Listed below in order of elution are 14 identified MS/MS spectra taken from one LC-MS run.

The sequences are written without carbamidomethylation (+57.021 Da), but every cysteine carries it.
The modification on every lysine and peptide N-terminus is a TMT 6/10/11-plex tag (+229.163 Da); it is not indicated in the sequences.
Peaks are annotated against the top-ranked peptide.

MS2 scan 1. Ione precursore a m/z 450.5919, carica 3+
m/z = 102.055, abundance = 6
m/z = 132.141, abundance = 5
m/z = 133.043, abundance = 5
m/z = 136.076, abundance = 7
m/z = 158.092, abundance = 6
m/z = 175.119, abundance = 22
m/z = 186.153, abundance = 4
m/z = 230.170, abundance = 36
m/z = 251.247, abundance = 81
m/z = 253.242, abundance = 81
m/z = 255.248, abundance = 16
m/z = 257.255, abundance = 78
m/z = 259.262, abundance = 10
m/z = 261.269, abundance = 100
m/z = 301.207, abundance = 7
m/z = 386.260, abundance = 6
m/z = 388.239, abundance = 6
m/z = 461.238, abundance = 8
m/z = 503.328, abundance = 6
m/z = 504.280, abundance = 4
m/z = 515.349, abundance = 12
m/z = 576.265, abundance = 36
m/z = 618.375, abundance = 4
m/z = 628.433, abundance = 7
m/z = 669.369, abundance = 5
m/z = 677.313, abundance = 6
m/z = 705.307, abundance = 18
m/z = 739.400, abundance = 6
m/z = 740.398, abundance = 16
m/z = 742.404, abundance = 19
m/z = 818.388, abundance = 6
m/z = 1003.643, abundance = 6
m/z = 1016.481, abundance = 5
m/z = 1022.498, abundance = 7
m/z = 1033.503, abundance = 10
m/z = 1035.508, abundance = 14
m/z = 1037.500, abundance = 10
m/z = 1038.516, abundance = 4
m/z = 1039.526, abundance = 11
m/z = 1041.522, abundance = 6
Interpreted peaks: 175.119: y1, 301.207: b1, 461.238: b2, 576.265: b3, 705.307: b4, 818.388: b5, 158.092: y1-NH3, 515.349: y2-NH3, 628.433: y3-NH3, 677.313: a4, 102.055: imm E, 133.043: imm C(cam), 230.170: cleaved tag
Sequence: ACDELKR 99%

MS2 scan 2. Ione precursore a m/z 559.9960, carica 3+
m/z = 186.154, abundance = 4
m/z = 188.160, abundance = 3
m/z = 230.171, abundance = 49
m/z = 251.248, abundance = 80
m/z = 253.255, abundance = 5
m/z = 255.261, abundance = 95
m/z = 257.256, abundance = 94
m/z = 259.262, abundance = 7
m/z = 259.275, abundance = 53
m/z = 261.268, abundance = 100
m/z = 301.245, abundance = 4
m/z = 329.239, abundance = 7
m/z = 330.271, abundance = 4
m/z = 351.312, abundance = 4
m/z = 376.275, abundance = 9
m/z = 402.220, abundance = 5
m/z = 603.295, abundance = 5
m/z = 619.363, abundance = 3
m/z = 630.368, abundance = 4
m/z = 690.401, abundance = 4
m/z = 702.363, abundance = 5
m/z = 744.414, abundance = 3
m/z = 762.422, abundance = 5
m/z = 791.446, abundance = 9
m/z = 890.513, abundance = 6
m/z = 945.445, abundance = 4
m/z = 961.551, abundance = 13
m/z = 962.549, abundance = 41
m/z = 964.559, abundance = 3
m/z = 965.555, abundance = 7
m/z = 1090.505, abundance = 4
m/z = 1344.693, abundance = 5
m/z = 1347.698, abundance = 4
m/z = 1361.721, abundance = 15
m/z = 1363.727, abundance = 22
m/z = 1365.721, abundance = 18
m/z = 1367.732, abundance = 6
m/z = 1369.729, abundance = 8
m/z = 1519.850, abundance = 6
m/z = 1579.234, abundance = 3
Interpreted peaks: 376.275: y1, 402.220: b2, 603.295: b4, 702.363: b5, 945.445: b7, 630.368: y7-NH3(2+), 230.171: cleaved tag
Sequence: GDNSVENKK 90%

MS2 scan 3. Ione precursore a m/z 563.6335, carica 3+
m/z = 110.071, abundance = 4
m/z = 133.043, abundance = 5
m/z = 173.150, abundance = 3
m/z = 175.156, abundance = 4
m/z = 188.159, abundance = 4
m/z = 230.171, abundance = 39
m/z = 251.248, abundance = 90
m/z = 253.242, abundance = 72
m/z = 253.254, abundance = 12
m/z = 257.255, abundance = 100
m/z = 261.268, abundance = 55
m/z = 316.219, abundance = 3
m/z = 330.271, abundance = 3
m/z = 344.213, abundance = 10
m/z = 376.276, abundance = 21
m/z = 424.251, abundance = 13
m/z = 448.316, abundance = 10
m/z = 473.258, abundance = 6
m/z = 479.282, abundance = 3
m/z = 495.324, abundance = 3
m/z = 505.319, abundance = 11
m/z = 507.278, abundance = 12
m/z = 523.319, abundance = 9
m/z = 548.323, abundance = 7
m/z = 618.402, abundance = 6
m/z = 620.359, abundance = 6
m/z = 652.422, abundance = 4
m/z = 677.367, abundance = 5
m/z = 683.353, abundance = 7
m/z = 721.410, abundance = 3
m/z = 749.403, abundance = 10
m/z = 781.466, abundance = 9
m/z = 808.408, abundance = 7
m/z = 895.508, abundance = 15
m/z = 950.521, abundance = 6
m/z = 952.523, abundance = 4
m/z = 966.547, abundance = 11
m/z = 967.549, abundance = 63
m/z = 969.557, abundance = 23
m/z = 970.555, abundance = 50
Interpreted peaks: 376.276: y1, 548.323: y3, 677.367: y4, 808.408: y5, 424.251: b2, 523.319: b3, 683.353: b4, 495.324: a3, 110.071: imm H, 133.043: imm C(cam), 230.171: cleaved tag
Sequence: GHVCVVMEGDK 90%

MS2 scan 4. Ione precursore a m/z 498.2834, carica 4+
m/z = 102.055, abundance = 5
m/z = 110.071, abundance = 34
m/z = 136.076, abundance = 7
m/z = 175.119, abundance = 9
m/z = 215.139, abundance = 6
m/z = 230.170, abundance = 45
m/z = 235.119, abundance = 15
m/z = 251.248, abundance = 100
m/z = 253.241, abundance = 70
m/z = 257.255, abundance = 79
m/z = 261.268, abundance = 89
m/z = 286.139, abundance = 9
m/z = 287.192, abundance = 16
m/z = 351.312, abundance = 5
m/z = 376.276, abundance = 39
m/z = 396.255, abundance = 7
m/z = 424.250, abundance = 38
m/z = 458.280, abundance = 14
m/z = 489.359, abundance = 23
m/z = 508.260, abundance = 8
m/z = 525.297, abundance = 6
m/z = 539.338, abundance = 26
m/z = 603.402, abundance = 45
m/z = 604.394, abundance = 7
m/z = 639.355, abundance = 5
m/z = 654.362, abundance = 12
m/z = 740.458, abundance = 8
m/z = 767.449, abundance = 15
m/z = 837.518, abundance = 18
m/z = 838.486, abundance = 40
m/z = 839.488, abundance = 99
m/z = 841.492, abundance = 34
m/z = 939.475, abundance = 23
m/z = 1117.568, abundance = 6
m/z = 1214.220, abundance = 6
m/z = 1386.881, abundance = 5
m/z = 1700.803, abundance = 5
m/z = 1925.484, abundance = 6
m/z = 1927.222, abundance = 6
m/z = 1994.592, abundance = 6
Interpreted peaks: 376.276: y1, 489.359: y2, 603.402: y3, 740.458: y4, 837.518: y5, 287.192: b1, 424.250: b2, 525.297: b3, 939.475: b7, 396.255: a2, 286.139: LGD internal, 102.055: imm E, 110.071: imm H, 230.170: cleaved tag
Sequence: GHTELGDITPHNIK 99%

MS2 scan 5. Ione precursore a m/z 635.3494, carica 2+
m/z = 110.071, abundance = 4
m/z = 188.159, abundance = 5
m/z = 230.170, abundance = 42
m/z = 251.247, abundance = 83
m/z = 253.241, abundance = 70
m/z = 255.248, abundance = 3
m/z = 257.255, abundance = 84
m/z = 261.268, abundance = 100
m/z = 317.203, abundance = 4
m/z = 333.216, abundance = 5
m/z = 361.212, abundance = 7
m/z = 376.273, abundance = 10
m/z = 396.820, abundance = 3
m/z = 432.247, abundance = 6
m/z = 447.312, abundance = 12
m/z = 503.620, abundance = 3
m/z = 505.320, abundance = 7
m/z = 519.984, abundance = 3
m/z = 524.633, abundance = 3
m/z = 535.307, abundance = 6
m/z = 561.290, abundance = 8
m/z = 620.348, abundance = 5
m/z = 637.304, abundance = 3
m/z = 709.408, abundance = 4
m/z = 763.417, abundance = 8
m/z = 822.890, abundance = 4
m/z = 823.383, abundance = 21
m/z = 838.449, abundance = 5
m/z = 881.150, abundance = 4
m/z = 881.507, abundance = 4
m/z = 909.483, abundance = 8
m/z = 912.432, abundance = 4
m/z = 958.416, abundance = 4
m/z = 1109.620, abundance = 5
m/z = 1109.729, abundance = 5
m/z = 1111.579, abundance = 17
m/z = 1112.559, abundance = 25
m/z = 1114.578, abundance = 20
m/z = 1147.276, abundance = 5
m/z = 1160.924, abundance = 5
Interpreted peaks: 376.273: y1, 447.312: y2, 709.408: y4, 838.449: y5, 909.483: y6, 361.212: b1, 432.247: b2, 561.290: b3, 823.383: b5, 333.216: a1, 230.170: cleaved tag
Sequence: MAEFDAK 90%

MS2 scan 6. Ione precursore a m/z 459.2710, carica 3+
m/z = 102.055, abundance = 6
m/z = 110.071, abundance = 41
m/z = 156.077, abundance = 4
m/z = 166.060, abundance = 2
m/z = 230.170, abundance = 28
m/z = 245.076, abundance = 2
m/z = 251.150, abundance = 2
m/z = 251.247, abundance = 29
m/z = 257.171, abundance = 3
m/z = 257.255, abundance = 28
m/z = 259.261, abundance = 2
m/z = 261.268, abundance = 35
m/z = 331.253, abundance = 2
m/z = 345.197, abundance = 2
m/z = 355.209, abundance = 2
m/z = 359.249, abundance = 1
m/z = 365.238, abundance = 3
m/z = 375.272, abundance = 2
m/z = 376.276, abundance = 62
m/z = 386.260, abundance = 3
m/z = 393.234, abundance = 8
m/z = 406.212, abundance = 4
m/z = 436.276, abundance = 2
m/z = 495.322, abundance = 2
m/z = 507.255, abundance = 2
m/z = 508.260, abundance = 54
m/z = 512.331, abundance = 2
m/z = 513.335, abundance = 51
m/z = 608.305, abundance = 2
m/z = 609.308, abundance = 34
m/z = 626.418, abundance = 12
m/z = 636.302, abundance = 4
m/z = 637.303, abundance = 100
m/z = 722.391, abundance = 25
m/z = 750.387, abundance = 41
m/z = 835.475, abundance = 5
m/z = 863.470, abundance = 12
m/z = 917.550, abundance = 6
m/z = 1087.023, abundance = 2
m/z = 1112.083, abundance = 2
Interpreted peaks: 376.276: y1, 513.335: y2, 257.171: y2(2+), 626.418: y3, 393.234: b1, 508.260: b2, 637.303: b3, 750.387: b4, 863.470: b5, 359.249: y1-NH3, 495.322: y2-H2O, 365.238: a1, 609.308: a3, 722.391: a4, 835.475: a5, 245.076: DE internal, 251.150: LH internal, 102.055: imm E, 110.071: imm H, 230.170: cleaved tag
Sequence: YDELLHK 99%

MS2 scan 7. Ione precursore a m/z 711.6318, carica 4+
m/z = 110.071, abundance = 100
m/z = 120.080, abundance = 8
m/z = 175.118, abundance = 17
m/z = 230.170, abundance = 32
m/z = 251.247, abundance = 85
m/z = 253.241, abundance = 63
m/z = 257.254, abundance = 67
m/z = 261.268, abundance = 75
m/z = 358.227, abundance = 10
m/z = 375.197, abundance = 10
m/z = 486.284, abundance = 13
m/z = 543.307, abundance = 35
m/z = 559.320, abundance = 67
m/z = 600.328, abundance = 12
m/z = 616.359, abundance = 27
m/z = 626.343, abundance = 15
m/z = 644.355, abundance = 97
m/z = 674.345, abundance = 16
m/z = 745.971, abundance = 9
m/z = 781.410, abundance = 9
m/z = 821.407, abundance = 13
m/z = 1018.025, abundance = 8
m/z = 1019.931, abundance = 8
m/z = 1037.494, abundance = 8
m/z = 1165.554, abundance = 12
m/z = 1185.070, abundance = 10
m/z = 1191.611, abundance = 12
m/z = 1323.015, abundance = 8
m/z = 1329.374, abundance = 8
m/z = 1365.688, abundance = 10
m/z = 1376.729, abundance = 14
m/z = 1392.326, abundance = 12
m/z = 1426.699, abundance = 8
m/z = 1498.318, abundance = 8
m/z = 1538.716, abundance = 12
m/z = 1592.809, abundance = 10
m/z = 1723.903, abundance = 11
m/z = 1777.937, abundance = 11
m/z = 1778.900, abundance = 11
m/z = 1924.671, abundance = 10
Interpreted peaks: 175.118: y1, 375.197: y3, 559.320: y5, 674.345: y6, 821.407: y7, 358.227: b1, 486.284: b2, 543.307: b3, 644.355: b4, 781.410: b5, 626.343: b4-H2O, 616.359: a4, 110.071: imm H, 120.080: imm F, 230.170: cleaved tag
Sequence: QQGTHEAILDKQNTFDALAER 99%

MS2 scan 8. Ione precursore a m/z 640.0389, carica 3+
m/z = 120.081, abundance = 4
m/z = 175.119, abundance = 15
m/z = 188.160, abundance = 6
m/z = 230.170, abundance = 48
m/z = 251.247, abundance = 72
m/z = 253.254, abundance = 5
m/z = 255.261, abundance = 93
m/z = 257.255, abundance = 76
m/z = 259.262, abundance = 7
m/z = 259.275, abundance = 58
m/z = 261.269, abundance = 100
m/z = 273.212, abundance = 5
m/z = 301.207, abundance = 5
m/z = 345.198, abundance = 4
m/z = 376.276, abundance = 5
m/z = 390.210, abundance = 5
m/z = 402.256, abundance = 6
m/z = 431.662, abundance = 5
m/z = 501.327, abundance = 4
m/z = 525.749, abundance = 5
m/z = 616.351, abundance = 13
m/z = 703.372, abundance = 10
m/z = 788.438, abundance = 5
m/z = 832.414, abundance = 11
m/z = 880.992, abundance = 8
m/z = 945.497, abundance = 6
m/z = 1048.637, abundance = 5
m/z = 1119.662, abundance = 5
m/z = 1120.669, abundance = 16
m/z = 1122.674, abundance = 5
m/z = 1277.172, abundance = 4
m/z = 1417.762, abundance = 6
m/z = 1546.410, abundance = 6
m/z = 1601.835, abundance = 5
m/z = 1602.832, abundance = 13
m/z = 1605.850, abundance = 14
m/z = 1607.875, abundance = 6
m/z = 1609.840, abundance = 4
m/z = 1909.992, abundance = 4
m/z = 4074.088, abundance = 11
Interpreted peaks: 175.119: y1, 390.210: y3, 703.372: y6, 832.414: y7, 945.497: y8, 301.207: b1, 402.256: b2, 501.327: b3, 616.351: b4, 273.212: a1, 230.170: cleaved tag
Sequence: ATVDKLEALEQSR 90%

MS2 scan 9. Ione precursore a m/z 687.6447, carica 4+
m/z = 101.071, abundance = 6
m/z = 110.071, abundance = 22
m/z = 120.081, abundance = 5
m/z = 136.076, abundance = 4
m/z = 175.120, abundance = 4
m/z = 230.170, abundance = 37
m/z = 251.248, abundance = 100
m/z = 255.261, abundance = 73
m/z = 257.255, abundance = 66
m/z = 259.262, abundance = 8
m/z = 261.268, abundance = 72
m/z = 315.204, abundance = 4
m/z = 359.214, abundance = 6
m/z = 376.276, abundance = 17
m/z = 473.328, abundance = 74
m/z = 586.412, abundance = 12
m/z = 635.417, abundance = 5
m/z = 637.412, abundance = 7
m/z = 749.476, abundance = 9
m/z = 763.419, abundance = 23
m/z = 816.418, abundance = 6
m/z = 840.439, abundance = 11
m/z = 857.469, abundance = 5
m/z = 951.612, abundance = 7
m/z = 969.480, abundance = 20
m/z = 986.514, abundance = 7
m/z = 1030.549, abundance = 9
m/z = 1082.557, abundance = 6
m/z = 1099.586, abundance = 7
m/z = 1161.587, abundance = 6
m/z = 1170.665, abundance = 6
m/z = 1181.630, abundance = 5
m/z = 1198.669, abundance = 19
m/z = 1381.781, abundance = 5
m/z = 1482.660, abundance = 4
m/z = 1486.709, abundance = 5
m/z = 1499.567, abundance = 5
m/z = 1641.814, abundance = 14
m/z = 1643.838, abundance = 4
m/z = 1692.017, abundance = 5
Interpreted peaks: 376.276: y1, 473.328: y2, 586.412: y3, 749.476: y4, 857.469: b5, 986.514: b6, 1099.586: b7, 1198.669: b8, 1641.814: b12, 840.439: b5-NH3, 969.480: b6-NH3, 1181.630: b8-NH3, 1170.665: a8, 101.071: imm Q, 136.076: imm Y, 230.170: cleaved tag
Sequence: LQRDDELVQAEDKYLPK 99%

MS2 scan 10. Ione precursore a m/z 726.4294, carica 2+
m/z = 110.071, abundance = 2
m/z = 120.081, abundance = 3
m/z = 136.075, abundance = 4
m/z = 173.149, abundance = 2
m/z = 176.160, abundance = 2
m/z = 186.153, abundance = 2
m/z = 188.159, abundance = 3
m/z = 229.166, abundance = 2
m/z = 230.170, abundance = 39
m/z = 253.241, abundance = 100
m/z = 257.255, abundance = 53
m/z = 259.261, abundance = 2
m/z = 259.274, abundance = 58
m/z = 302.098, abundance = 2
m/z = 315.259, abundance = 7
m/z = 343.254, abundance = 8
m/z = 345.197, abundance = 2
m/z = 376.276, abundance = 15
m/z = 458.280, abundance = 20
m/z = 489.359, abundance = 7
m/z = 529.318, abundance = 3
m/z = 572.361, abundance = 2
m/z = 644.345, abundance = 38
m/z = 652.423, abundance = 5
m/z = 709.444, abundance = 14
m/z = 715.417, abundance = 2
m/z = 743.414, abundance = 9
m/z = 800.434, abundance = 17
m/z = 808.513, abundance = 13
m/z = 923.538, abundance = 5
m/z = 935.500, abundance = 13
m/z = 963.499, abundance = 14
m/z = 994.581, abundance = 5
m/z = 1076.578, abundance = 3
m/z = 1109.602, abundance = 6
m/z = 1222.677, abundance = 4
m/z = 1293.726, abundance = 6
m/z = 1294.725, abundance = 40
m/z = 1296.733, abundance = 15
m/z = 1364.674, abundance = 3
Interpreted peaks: 376.276: y1, 489.359: y2, 652.423: y3, 709.444: y4, 808.513: y5, 923.538: y6, 994.581: y7, 1109.602: y8, 343.254: b1, 458.280: b2, 529.318: b3, 644.345: b4, 743.414: b5, 800.434: b6, 963.499: b7, 1076.578: b8, 315.259: a1, 715.417: a5, 935.500: a7, 302.098: DAD internal, 136.075: imm Y, 230.170: cleaved tag
Sequence: LDADVGYLK 99%

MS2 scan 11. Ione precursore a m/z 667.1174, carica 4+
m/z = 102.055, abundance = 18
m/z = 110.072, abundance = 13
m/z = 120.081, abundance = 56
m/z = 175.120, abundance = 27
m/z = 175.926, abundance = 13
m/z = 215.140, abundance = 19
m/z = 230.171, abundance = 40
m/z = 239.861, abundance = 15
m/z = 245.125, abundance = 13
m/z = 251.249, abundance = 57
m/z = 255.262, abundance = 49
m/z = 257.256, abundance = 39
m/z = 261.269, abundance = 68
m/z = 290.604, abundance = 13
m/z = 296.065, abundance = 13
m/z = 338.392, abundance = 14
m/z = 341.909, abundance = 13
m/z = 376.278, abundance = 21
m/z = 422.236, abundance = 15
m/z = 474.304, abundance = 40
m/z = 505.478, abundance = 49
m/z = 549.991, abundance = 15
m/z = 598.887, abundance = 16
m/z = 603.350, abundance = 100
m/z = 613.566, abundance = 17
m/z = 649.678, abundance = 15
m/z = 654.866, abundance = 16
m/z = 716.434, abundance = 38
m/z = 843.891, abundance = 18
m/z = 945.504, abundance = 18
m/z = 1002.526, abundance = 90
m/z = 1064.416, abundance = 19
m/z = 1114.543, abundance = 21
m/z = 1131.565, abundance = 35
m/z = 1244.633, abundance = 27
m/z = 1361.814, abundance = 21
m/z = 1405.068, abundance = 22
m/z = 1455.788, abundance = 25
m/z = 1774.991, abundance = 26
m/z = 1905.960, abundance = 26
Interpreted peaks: 175.120: y1, 474.304: y4, 603.350: y5, 716.434: y6, 945.504: y8, 1002.526: y9, 1131.565: y10, 654.866: b8(2+), 245.125: y2-NH3, 1114.543: y10-NH3, 102.055: imm E, 120.081: imm F, 230.171: cleaved tag
Sequence: ASTAKDEFLLEGNDIELVSR 90%

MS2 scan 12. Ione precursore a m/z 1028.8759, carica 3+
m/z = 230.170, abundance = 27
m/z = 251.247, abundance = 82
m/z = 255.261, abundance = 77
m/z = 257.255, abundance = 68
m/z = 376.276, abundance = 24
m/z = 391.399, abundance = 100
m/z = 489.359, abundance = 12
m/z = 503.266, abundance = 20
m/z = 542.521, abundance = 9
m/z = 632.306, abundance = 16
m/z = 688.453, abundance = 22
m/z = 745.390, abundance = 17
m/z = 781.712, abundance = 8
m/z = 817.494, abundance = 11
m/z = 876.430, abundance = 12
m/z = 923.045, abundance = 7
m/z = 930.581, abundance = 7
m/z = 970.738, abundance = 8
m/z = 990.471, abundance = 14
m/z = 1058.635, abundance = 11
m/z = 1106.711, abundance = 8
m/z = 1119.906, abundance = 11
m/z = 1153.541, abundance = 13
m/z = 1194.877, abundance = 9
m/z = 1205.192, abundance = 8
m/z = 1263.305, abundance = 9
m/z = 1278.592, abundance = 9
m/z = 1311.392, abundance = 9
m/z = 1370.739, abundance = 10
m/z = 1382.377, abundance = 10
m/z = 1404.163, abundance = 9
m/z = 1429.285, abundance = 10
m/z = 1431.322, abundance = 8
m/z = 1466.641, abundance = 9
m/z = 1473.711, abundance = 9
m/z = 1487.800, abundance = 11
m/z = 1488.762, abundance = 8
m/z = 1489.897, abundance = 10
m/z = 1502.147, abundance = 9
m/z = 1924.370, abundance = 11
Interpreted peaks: 376.276: y1, 489.359: y2, 688.453: y4, 817.494: y5, 930.581: y6, 1058.635: y7, 1487.800: y11, 503.266: b3, 632.306: b4, 745.390: b5, 876.430: b6, 990.471: b7, 1153.541: b8, 230.170: cleaved tag
Sequence: SADELMNYSKGEENQIEAQIK 99%

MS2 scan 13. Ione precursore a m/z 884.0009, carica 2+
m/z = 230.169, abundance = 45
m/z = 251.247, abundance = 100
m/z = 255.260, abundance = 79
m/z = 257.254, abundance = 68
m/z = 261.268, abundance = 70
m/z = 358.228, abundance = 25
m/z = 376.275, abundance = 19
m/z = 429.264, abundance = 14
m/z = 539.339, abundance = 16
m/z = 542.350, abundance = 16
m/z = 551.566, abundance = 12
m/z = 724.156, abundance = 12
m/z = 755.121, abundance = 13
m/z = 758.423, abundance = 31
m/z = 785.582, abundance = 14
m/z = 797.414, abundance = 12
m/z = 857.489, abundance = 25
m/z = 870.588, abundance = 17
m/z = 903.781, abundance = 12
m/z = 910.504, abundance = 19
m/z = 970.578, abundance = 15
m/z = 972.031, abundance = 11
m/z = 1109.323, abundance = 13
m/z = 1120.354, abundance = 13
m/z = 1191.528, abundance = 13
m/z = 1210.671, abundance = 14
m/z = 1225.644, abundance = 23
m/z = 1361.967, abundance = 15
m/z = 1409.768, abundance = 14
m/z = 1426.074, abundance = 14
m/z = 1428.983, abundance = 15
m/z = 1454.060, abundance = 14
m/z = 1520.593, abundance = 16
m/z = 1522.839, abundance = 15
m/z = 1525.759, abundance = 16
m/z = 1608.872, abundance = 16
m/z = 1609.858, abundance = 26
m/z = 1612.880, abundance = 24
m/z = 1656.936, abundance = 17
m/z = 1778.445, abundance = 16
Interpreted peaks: 376.275: y1, 539.339: y2, 797.414: y4, 910.504: y5, 1225.644: y8, 1409.768: y10, 358.228: b1, 429.264: b2, 542.350: b3, 758.423: b5, 857.489: b6, 970.578: b7, 230.169: cleaved tag
Sequence: QAISEVLEEYK 99%

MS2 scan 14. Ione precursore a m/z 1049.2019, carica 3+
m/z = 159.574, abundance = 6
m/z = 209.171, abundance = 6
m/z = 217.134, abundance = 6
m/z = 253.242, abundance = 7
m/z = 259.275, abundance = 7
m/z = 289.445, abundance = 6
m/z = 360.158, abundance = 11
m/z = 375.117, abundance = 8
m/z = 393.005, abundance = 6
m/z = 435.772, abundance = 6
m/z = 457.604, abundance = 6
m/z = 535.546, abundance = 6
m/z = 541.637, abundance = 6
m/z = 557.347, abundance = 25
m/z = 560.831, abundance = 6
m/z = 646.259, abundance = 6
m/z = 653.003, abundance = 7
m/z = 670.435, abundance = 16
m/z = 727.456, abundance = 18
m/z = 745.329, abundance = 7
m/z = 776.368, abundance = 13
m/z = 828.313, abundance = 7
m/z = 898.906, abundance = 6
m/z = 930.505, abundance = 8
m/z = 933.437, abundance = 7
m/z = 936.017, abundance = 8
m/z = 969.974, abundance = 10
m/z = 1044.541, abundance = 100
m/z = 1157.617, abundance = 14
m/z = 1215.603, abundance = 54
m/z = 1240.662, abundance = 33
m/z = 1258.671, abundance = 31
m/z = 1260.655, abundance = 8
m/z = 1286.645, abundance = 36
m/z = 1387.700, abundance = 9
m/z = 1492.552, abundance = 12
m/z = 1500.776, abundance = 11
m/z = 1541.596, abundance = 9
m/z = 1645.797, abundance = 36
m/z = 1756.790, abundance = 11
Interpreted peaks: 776.368: y6, 1215.603: y11, 1286.645: y12, 1645.797: y15, 557.347: b3, 670.435: b4, 727.456: b5, 1044.541: b8, 1157.617: b9, 1258.671: b10, 1240.662: b10-H2O, 360.158: PFD internal, 375.117: GSDD internal
Sequence: IVDIGSDDITIEPFDAPGTAIHSVYDR 90%

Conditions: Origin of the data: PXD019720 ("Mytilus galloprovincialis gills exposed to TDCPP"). The biological source of the sample is Mytilus galloprovincialis. Conditions of this sample: run type: fraction series; material: gills; mixed conditions: control, solvent control (acetone) and TDCPP 10 µg/L at 7 and 28 days; extract: high pH reversed-phase peptide fraction; fraction: fraction 4. The peptides result from digestion with trypsin. Mass spectrometer used: LTQ Orbitrap Elite.